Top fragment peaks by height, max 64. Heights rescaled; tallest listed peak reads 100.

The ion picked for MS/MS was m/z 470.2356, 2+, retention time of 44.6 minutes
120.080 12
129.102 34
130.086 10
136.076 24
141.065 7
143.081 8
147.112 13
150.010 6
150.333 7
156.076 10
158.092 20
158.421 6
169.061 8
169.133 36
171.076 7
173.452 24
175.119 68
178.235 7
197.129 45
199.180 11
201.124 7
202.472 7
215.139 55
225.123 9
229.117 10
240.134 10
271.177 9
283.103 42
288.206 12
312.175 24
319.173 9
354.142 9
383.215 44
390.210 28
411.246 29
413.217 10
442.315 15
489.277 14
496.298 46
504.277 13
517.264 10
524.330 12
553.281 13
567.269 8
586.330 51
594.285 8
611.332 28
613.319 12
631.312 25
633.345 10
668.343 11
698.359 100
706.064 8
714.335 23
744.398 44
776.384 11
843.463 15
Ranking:
1) (pyro)-QGNAPVASGR (prob. 99%)
Molecular formula: C38H62N14O14 | Intensity explained: 22% | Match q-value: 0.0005 | Organism: Homo sapiens | Neutral mass: 938.457 Da | Order not shown by the fragments: Q1-G2, S8-G9
Annotated peaks:
120.080 12 ?
129.102 34 ?
130.086 10 ?
136.076 24 ?
141.065 7 a2
143.081 8 ?
147.112 13 ?
150.010 6 ?
150.333 7 ?
156.076 10 ?
158.092 20 y1-NH3
158.421 6 ?
169.061 8 b2
169.133 36 ?
171.076 7 ?
173.452 24 ?
175.119 68 y1
178.235 7 ?
197.129 45 ?
199.180 11 ?
201.124 7 ?
202.472 7 ?
215.139 55 ?
225.123 9 ?
229.117 10 ?
240.134 10 ?
271.177 9 ?
283.103 42 b3
288.206 12 ?
312.175 24 ?
319.173 9 y3
354.142 9 b4
383.215 44 ?
390.210 28 y4
411.246 29 ?
413.217 10 ?
442.315 15 ?
489.277 14 y5
496.298 46 ?
504.277 13 ?
517.264 10 ?
524.330 12 ?
553.281 13 ?
567.269 8 ?
586.330 51 y6
594.285 8 ?
611.332 28 ?
613.319 12 ?
631.312 25 ?
633.345 10 ?
668.343 11 ?
698.359 100 ?
706.064 8 ?
714.335 23 ?
744.398 44 ?
776.384 11 ?
843.463 15 ?

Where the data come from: Biological source: Homo sapiens. Experimental condition: strain: HEK293T; material: cells; genotype: 3x-FLAG-viperin overexpression; treatment: anti-FLAG pull-down; extract: anti-FLAG immunoprecipitation. Digestion protease: trypsin. The instrument in this experiment was Orbitrap Fusion; ions were fragmented by HCD.